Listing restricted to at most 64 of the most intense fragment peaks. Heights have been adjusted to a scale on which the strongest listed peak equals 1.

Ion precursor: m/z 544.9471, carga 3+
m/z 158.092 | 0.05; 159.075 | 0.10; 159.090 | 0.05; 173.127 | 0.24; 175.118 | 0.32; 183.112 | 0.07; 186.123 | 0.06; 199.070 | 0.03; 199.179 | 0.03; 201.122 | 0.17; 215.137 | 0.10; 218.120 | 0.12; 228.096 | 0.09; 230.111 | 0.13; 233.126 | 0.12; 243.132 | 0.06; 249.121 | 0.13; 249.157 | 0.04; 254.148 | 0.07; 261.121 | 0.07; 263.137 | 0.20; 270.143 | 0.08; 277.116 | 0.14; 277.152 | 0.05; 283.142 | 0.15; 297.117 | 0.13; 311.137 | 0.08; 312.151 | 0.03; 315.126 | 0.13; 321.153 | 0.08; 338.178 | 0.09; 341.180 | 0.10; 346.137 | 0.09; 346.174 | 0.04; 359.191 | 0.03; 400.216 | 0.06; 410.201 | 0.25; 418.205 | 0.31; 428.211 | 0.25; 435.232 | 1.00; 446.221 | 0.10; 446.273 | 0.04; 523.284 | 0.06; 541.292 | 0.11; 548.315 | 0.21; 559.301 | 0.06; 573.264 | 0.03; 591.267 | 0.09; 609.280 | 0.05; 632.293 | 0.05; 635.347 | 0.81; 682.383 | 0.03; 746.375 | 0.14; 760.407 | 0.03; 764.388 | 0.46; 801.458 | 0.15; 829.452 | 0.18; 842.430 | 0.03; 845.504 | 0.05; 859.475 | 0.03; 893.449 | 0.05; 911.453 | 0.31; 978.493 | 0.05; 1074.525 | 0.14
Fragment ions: 435.232 y3; 635.347 y5; 764.388 y6; 175.118 y1; 418.205 y3-NH3; 911.453 y7; 428.211 b5-H2O; 173.127 a2; 548.315 y4; 201.122 b2; 283.142 int. YF-CO; 1074.525 y8; 277.116 int. FE; 746.375 y6-H2O; 249.121 int. FE-CO; 218.120 y3²⁺; 233.126 int. PY-CO; 541.292 b6-H2O; 159.075 int. SA; 341.180 b4-H2O; 446.221 b5; 338.178 y2; 311.137 int. YF; 321.153 y2-NH3; 183.112 b2-H2O; 254.148 b3-H2O; 261.121 int. PY; 559.301 b6; 277.152 int. IY; 158.092 y1-NH3; 893.449 y7-H2O; 249.157 int. IY-CO; 359.191 b4
Sequences that fit:
1. ISASSIYFESLPYR	almost certain
Modified residues: none; Elemental formula: C76H113N17O23; Calculated mass: 1631.8195 Da; Share of listed intensity explained: 72%; Observed mass: 1631.819 Da; Order taken from the database: I1-S2, A3-S4

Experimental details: Protease: trypsin. Spectra were acquired on Q Exactive.